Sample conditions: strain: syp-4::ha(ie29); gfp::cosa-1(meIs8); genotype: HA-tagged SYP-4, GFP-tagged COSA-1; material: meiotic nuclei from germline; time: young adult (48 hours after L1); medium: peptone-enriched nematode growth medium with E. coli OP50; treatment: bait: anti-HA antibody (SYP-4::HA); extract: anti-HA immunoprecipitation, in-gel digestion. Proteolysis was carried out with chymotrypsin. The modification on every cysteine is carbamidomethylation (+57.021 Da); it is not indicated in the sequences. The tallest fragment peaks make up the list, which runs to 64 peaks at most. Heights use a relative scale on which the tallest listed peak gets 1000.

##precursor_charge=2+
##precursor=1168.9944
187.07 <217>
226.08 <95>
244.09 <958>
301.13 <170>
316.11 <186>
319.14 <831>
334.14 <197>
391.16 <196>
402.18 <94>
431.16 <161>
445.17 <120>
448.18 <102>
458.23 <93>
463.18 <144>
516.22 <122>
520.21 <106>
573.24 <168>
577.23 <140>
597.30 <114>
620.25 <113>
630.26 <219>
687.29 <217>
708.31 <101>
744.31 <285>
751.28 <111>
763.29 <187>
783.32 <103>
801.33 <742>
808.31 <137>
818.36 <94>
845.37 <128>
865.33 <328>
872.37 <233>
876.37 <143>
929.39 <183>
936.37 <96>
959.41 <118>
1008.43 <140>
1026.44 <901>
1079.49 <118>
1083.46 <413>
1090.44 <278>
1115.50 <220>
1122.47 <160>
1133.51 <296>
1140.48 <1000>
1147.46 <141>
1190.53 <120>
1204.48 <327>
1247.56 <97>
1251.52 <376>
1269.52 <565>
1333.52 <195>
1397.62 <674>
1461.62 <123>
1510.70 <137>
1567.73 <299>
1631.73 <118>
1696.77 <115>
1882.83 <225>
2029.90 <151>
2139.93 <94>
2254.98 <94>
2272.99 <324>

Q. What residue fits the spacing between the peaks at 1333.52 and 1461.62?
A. Here the gap is 128.10, a match for lysine (K) with its residue mass of 128.09.

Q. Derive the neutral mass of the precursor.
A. 2335.974 Da, calculated as (m/z − 1.00728) × 2.

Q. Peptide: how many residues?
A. Residues: 25.

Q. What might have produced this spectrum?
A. DQFGEEGLKEGGPGAGGGGGGGM[Oxidation]HY
Chance of being right: 99%

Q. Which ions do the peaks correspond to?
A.
b2-H2O	226.08
b2	244.09
y2-H2O	301.13
int(GEE)	316.11
y2	319.14
int(FGE)	334.14
b3	391.16
y3-CH4SO	402.18
b4-NH3	431.16
b4	448.18
int(FGEE)	463.18
y5-CH4SO	516.22
y6-CH4SO	573.24
b5	577.23
y7-CH4SO	630.26
y8-CH4SO	687.29
y9-CH4SO	744.31
y8	751.28
b7	763.29
y10-CH4SO	801.33
y9	808.31
y10	865.33
y20-NH3^2+	872.37
b8	876.37
y12-CH4SO	929.39
y11	936.37
y13-CH4SO	1026.44
y14-CH4SO	1083.46
y13	1090.44
b10-H2O	1115.50
b10	1133.51
y15-CH4SO	1140.48
y14	1147.46
b11	1190.53
y15	1204.48
b12	1247.56
y16-CH4SO	1269.52
y16	1333.52
y17-CH4SO	1397.62
y17	1461.62
y18-CH4SO	1510.70
y19-CH4SO	1567.73
y19	1631.73
y20-CH4SO	1696.77
y22-CH4SO	1882.83
y23-CH4SO	2029.90

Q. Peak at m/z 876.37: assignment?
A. What appears at m/z 876.37 is b8, namely the first 8 residues (DQFGEEGL), charge 1+.

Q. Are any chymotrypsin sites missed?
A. Missed after F3 and L8; count 2.

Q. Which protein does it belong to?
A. DnaJ homolog subfamily B member 13 (dnj-13, Q20774), residues 65 to 89.